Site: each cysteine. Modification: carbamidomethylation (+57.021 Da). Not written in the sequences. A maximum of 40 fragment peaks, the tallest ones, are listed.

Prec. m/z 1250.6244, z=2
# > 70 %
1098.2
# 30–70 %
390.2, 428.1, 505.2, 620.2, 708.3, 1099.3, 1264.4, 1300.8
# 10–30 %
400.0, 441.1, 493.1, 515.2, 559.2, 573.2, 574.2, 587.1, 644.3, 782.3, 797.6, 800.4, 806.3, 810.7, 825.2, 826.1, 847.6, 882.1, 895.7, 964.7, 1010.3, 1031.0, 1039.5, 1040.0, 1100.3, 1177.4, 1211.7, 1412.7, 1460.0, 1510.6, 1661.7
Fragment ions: none
Proposed peptide: no peptide assigned
Neutral mass: 2499.234 Da

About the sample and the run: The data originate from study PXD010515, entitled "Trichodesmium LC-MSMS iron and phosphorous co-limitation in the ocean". The specimen is from Trichodesmium erythraeum IMS101. Conditions of this sample: strain: IMS101. Proteolytic enzyme: trypsin. Measured on Orbitrap Fusion. Fragment m/z values are accurate only to about 0.5.